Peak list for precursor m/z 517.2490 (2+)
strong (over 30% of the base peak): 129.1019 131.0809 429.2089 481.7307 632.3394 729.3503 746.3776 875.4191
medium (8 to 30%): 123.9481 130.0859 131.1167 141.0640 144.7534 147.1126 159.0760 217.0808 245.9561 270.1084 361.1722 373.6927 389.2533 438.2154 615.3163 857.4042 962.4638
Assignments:
  147.1126 y1 +K
  389.2533 y3 +NK
  632.3394 y5 +NE
  746.3776 y6 +N
  373.6927 y6++
  875.4191 y7 +E
  438.2154 y7++
  962.4638 y8 +S
  481.7307 y8++
  159.0760 b2 +AS
  129.1019 y1-H2O
  130.0859 y1-NH3
  615.3163 y5-NH3
  729.3503 y6-NH3
  857.4042 y7-H2O
  429.2089 y7-H2O++
  141.0640 b2-H2O
  270.1084 b3-H2O
  131.0809 a2
  217.0808 internal SE
Hits:
- ASENNENKK, 99%
Precursor mass error: -0.1 ppm
Intensity explained: 93%
Taxon: Homo sapiens
Observed mass: 1032.483 Da

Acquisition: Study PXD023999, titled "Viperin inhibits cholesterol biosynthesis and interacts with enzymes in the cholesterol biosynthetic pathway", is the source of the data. Organism: Homo sapiens. Recorded for this sample: strain: HEK293T; material: cells; genotype: 3x-FLAG empty vector; treatment: anti-FLAG pull-down; extract: anti-FLAG immunoprecipitation. Protease used: trypsin. Acquisition details: instrument Orbitrap Fusion, fragmentation HCD.